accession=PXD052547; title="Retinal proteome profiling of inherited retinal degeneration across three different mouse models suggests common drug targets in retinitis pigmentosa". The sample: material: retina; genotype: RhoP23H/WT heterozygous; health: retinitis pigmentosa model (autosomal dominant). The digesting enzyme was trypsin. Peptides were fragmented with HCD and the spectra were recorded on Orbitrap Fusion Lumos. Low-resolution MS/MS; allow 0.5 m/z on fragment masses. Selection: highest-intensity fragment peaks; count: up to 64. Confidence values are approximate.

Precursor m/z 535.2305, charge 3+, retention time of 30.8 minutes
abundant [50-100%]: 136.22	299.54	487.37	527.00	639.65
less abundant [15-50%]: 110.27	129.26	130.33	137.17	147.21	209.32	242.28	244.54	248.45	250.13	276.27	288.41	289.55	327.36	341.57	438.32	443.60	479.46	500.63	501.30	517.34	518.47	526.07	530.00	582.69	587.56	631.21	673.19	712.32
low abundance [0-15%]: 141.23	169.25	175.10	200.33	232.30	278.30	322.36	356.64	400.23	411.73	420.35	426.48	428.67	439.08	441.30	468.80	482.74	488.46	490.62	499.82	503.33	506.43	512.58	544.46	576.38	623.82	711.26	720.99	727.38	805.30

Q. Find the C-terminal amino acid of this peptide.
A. Arginine (R).

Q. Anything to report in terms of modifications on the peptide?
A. No.

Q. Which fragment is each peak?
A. 175.10 [y1 +R], 487.37 [y4 +PQS], 711.26 [y6 +SH], 500.63 [y9^2 +DSS], 582.69 [y10^2 +Y], 639.65 [y11^2 +N], 720.99 [y12^2 +Y], 441.30 [b3 +YYN], 490.62 [b8^2], 136.22 [imm Y], 488.46 [y4 M+1]

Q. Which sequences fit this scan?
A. YYNYDSSSHPQSR
Est. probability: 99%

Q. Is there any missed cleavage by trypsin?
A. Zero.

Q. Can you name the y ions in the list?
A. y1, y4, y6, y9, y10, y11 and y12.

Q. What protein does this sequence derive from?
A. Non-lysosomal glucosylceramidase (Gba2, Q69ZF3), residues 726 to 738.